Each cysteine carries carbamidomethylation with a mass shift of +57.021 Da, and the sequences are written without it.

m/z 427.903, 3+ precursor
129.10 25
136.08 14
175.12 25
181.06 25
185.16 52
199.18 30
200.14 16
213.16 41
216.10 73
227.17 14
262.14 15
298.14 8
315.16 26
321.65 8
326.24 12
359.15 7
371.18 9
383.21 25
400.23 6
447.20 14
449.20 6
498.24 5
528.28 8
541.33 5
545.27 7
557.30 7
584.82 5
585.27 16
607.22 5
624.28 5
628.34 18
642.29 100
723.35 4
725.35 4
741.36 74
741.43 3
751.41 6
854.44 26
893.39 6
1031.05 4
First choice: SQVIIVGSDAHR
Probability correct: 99%
Modifications: none
Chemical formula: C54H92N18O18
Calculated mass: 1280.6837 Da
Backbone bonds with an ion: 9 of 11
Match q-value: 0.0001
Source protein: Short-chain dehydrogenase/reductase SDR (MSMEI_6381, I7GB26)
Peak labels: {"175.12": "y1", "185.16": "int(VI-CO)", "199.18": "int(II-CO)", "213.16": "int(VI)", "216.10": "b2", "227.17": "int(II)", "298.14": "b3-NH3", "315.16": "b3", "321.65": "y6²⁺", "326.24": "int(VII)", "359.15": "int(VGSD)", "371.18": "y7²⁺", "383.21": "y3", "498.24": "y4", "541.33": "b5", "585.27": "y5", "624.28": "y6-H2O", "642.29": "y6", "723.35": "y7-H2O", "741.36": "y7", "854.44": "y8"}

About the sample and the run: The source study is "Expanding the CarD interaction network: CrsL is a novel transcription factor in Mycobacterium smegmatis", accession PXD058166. Sample from Mycolicibacterium smegmatis. The sample: material: cells; genotype: ApeB-FLAG; treatment: anhydrotetracycline induction; dose: 10 ng/mL anhydrotetracycline; time: stationary phase (24 h); medium: Middlebrook 7H9 with 0.2% glycerol and 0.05% Tween 80; extract: anti-FLAG immunoprecipitation eluate. Protein cleavage by trypsin. Instrument used: Orbitrap Fusion Lumos. Fragmentation used: HCD.